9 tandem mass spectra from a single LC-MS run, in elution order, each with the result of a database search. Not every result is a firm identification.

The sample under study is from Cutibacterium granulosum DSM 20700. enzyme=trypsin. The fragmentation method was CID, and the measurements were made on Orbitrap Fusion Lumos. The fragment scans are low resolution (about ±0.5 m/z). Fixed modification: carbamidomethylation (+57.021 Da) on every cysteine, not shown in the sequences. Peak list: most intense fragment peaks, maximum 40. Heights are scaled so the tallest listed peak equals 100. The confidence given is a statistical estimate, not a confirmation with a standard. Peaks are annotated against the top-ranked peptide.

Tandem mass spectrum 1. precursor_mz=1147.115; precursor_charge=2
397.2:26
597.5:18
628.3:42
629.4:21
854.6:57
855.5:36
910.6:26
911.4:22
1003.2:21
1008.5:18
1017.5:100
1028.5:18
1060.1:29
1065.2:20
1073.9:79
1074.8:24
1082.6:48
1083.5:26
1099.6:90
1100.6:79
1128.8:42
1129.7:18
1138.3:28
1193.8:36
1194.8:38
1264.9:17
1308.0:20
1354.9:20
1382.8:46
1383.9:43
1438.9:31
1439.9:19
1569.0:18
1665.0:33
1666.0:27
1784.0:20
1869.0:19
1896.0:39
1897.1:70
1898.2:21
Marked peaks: {"397.2": "y3", "910.6": "y8", "1193.8": "y11", "1264.9": "y12", "1438.9": "y14", "1665.0": "y16", "628.3": "b6", "854.6": "b8", "1028.5": "b10", "1099.6": "b11", "1382.8": "b14", "1896.0": "b19", "1073.9": "b21(2+)", "1082.6": "b11-NH3", "597.5": "y5 or y11(2+)", "629.4": "b6 iso1", "855.5": "b8 iso1", "1083.5": "b11-NH3 iso1", "1100.6": "b11 iso1", "1383.9": "b14 iso1", "1666.0": "y16 iso1"}
Best match: MAVVARPESSAPSVGQQSIHLK with an M+1 precursor
Match confidence: fairly confident
Other possibilities: nothing close
PTMs: none
Calculated monoisotopic mass: 2291.2056 Da
Taxon: Cutibacterium granulosum
Measured neutral mass: 2292.215 Da (M+1 peak)
Order taken from the database: M1-R6, P7-E8, P12-V14, G15-I19, H20-L21

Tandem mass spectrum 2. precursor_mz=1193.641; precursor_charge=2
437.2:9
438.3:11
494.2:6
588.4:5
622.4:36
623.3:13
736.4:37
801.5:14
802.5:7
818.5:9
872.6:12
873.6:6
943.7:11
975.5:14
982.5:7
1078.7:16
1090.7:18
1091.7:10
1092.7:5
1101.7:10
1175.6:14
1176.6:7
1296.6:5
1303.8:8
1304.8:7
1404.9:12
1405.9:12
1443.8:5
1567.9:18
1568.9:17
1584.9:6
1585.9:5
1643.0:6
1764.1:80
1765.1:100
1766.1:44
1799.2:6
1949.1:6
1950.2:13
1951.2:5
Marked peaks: {"588.4": "y6", "872.6": "y10", "943.7": "y11", "1090.7": "y12", "1405.9": "y15", "1765.1": "y18", "1950.2": "y20", "975.5": "y20(2+)", "1101.7": "y22(2+)", "437.2": "b4", "494.2": "b5", "622.4": "b6", "818.5": "b8", "1296.6": "b12", "1443.8": "b13", "1585.9": "b15", "1643.0": "b16", "1799.2": "b18", "1567.9": "b15-H2O", "801.5": "y9 or b8-NH3", "623.3": "b6 iso1", "873.6": "y10 iso1", "1091.7": "y12 iso1", "1766.1": "y18 iso1", "1951.2": "y20 iso1"}
Best match: AIHDGKPVYTN[Deamidated]VFAAGGVIAGATR
Match confidence: fairly confident
Other possibilities: nothing close
PTMs: deamidation on N11
Calculated monoisotopic mass: 2385.2441 Da
Measured neutral mass: 2385.267 Da
Order taken from the database: A1-I2, H3-D4, P7-V8, T10-V12, G17-V18, I19-R24

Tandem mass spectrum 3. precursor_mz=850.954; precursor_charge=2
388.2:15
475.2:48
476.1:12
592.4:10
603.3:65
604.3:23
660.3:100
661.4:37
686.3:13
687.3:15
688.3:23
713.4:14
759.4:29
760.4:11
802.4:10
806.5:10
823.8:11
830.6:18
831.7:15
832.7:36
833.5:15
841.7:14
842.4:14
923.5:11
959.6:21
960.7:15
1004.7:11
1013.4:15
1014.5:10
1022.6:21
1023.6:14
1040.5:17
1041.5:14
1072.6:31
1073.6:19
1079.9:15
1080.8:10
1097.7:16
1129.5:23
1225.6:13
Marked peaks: {"388.2": "y3", "475.2": "y4", "603.3": "y6", "660.3": "y7", "759.4": "y8", "959.6": "y10", "1072.6": "y11", "1040.5": "b11", "1097.7": "b12", "1225.6": "b14", "923.5": "b10-H2O", "1022.6": "b11-H2O", "713.4": "a8", "841.7": "precursor-H2O(2+)", "476.1": "y4 iso1", "604.3": "y6 iso1", "661.4": "y7 iso1", "760.4": "y8 iso1", "960.7": "y10 iso1", "1023.6": "b11-H2O iso1", "1041.5": "b11 iso1", "1073.6": "y11 iso1"}
Best match: SSTPAAIIEAVGGASNVR with an M+1 precursor
Match confidence: confident
Other possibilities: nothing close
PTMs: none
Calculated monoisotopic mass: 1698.8901 Da
Measured neutral mass: 1699.893 Da (M+1 peak)
Order taken from the database: S1-I7, E9-A10, G13-A14, N16-R18

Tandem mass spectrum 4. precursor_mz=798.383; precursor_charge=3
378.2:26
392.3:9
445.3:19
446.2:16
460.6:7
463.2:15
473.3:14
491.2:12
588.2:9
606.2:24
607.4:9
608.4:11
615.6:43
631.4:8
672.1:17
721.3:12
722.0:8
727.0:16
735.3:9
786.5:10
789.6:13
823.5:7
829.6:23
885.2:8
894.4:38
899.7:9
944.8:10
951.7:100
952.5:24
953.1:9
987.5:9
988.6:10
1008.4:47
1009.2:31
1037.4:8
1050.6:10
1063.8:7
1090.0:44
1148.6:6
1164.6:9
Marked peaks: {"615.6": "y11(2+)", "672.1": "y12(2+)", "721.3": "y13(2+)", "829.6": "y15(2+)", "894.4": "y16(2+)", "951.7": "y17(2+)", "1008.4": "y18(2+)", "1090.0": "y19(2+)", "727.0": "y19(3+)", "378.2": "b3", "491.2": "b4", "606.2": "b5", "735.3": "b6", "1050.6": "b9", "608.4": "y5-NH3", "885.2": "y16-H2O(2+)", "473.3": "b4-H2O", "588.2": "b5-H2O", "463.2": "a4"}
Best match: VDYIDESEVLSPADYANHINK with an M+1 precursor
Match confidence: doubtful
Other possibilities: VDYIDESEVLSPADYAN[Deamidated]HINK, doubtful; VDYIDESEVLSPADYANHIN[Deamidated]K, doubtful
Taxon: Cutibacterium granulosum
Measured neutral mass: 2392.127 Da (M+1 peak)

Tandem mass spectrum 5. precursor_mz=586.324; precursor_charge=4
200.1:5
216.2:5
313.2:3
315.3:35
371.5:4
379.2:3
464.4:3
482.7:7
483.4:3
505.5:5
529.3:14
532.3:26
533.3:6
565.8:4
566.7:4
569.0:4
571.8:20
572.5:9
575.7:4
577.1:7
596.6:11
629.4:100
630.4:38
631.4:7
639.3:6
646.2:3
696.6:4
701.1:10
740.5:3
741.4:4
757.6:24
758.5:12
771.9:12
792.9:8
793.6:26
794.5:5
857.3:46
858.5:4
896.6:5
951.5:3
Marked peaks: {"629.4": "y5", "315.3": "y5(2+)", "379.2": "y6(2+)", "701.1": "b12(2+)", "792.9": "b14(2+)", "529.3": "b14(3+)", "857.3": "b15(2+)", "571.8": "b15(3+)", "740.5": "y6-NH3", "532.3": "y4 or b4", "757.6": "b13(2+) or y6", "630.4": "y5 iso1"}
Best match: FMRPVIEAGHVYLAQPPLFR with an M+1 precursor
Match confidence: fairly confident
Other possibilities: nothing close
PTMs: none
Calculated monoisotopic mass: 2340.2565 Da
Taxon: Cutibacterium granulosum
Measured neutral mass: 2341.267 Da (M+1 peak)
Order taken from the database: F1-Y12, L13-A14, P16-R20

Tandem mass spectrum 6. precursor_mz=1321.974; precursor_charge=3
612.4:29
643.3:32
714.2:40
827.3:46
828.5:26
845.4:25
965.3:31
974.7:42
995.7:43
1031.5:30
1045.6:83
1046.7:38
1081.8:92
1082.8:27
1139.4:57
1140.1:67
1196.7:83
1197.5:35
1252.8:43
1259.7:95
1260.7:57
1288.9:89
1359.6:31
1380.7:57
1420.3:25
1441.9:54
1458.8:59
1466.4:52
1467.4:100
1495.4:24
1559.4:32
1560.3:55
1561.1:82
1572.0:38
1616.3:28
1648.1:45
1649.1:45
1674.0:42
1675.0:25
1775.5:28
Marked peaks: {"612.4": "y5", "827.3": "y7", "974.7": "y8", "1045.6": "y9", "1259.7": "y11", "965.3": "y18(2+)", "1139.4": "y21(2+)", "1252.8": "y23(2+)", "1466.4": "y28(2+)", "1559.4": "y30(2+)", "1616.3": "y31(2+)", "845.4": "b8", "1031.5": "b10", "1458.8": "b15", "1572.0": "b16", "828.5": "y7 iso1", "1046.7": "y9 iso1", "1260.7": "y11 iso1"}
Best match: IATETTDLADGDLAALNNSFGFGGHN[Deamidated]VTLAFTNQHATR with an M+2 precursor
Match confidence: doubtful
Other possibilities: IATETTDLADGDLAALNNSFGFGGHNVTLAFTN[Deamidated]QHATR with an M+2 precursor, doubtful; IATETTDLADGDLAALNN[Deamidated]SFGFGGHNVTLAFTNQHATR with an M+2 precursor, doubtful
Taxon: Cutibacterium granulosum
Measured neutral mass: 3962.900 Da (M+2 peak)

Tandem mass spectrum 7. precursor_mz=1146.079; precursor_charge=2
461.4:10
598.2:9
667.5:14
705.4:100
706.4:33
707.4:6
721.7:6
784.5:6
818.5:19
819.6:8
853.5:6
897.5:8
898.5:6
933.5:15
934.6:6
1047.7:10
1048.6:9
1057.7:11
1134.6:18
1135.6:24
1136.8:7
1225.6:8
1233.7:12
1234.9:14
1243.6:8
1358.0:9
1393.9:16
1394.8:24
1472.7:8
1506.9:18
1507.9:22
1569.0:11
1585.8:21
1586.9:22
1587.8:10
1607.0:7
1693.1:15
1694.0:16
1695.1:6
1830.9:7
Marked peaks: {"461.4": "y4", "705.4": "y6", "818.5": "y7", "933.5": "y8", "1047.7": "y9", "1134.6": "y10", "1233.7": "y11", "1393.9": "y12", "1506.9": "y13", "1693.1": "y15", "598.2": "b7", "784.5": "b9", "897.5": "b10", "1057.7": "b11", "1243.6": "b13", "1358.0": "b14", "1472.7": "b15", "1585.8": "b16", "667.5": "b8-H2O", "1225.6": "b13-H2O", "1569.0": "b16-NH3", "706.4": "y6 iso1", "819.6": "y7 iso1", "934.6": "y8 iso1", "1586.9": "b16 iso1", "1694.0": "y15 iso1"}
Best match: AAGLDAVSVLCVSNDLPFAQSR with an M+1 precursor
Match confidence: leaning
Other possibilities: AAGLDAVSVLCVSN[Deamidated]DLPFAQSR, doubtful
Taxon: Cutibacterium granulosum
Measured neutral mass: 2290.143 Da (M+1 peak)

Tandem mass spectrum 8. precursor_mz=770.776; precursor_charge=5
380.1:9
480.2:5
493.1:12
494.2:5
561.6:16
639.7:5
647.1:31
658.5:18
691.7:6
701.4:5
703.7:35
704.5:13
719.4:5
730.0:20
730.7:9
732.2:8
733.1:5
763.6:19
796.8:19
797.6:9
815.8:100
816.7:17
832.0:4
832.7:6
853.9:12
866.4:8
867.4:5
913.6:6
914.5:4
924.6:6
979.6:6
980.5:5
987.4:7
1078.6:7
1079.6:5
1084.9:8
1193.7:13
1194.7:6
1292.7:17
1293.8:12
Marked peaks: {"987.4": "y17(2+)", "658.5": "y17(3+)", "691.7": "y18(3+)", "730.0": "y19(3+)", "763.6": "y20(3+)", "796.8": "y21(3+)", "815.8": "y22(3+)", "924.6": "y25(3+)", "380.1": "b3", "493.1": "b4", "719.4": "b6", "866.4": "b7", "979.6": "b8", "1078.6": "b9", "1193.7": "b10", "1292.7": "b11", "647.1": "b11(2+)", "703.7": "b12(2+)", "732.2": "b13(2+)", "701.4": "b6-H2O", "494.2": "b4 iso1", "867.4": "b7 iso1", "980.5": "b8 iso1", "1079.6": "b9 iso1", "1194.7": "b10 iso1", "1293.8": "b11 iso1"}
Best match: TYDLPEFLVDVLGVTDVGAYFPHSVTYHPSCHGR with an M+1 precursor
Match confidence: confident
Other possibilities: nothing close
PTMs: only the fixed ones
Calculated monoisotopic mass: 3847.8304 Da
Measured neutral mass: 3848.844 Da (M+1 peak)
Order taken from the database: T1-D3, P5-E6, G18-R34

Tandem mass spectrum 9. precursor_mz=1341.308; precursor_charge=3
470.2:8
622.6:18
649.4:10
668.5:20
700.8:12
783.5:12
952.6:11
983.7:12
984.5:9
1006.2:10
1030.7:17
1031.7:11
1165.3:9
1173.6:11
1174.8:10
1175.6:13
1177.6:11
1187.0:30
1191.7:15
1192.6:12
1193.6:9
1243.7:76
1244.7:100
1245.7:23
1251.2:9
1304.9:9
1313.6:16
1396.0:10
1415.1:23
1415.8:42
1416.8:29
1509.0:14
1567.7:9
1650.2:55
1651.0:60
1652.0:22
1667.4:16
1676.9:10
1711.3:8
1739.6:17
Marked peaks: {"470.2": "y4", "668.5": "y6", "783.5": "y7", "983.7": "y9", "1243.7": "y11", "622.6": "y11(2+)", "952.6": "y17(2+)", "1415.1": "y26(2+)", "1191.7": "b11", "1173.6": "b11-H2O", "1667.4": "b31-H2O(2+)", "984.5": "y9 iso1", "1192.6": "b11 iso1"}
Best match: VSIIMGSDSDWPTMQPAAEVLDEFGVPYEADVVSAHR with an M+3 precursor
Match confidence: tentative
Other possibilities: VSIIMGSDSDWPTMQ[Deamidated]PAAEVLDEFGVPYEADVVSAHR with an M+2 precursor, doubtful
Measured neutral mass: 4020.902 Da (M+3 peak)